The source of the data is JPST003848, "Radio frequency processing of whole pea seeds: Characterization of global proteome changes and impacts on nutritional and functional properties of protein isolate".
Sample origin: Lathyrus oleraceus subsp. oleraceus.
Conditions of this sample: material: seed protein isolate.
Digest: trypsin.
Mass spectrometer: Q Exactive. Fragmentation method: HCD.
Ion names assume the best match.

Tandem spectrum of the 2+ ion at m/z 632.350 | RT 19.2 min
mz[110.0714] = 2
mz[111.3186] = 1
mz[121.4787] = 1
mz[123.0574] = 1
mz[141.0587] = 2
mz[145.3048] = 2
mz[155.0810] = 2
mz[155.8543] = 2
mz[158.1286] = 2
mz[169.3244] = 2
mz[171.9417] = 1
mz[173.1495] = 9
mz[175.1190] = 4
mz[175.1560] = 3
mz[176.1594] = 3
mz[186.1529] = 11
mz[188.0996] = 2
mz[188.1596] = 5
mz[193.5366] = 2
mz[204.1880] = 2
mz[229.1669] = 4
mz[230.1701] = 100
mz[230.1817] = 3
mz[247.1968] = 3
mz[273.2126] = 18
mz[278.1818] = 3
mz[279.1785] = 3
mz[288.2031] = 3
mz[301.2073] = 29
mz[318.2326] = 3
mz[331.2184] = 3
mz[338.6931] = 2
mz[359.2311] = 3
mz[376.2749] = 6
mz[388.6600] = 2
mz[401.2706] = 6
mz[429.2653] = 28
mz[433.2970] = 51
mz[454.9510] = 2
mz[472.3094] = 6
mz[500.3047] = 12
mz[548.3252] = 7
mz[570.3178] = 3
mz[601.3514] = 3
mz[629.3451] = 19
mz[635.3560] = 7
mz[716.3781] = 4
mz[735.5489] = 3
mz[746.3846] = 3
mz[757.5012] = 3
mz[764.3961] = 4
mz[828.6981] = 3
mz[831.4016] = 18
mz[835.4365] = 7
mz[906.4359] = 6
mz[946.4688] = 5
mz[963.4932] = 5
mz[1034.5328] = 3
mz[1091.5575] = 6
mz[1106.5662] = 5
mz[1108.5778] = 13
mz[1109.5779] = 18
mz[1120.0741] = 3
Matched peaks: 376.27 y1, 433.30 y2, 548.33 y3, 635.36 y4, 764.40 y5, 835.44 y6, 963.49 y7, 301.21 b1, 429.27 b2, 500.30 b3, 629.35 b4, 716.38 b5, 831.40 b6, 746.38 y5-H2O, 946.47 y7-NH3, 273.21 a1, 401.27 a2, 472.31 a3, 601.35 a4, 230.17 intact tag
Suggested sequence: [TMT6plex]-AQAESDGK[TMT6plex] (confidence 99%)
PTMs: a TMT 6/10/11-plex tag on the N-terminus and a TMT 6/10/11-plex tag on K8
Molecular formula: C47[13C]8H92N12[15N]2O19
Calculated monoisotopic mass: 1262.6872 Da
Share of listed intensity explained: 68%
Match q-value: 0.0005
Precursor neutral mass: 1262.685 Da
Order not fixed by the main ion series: none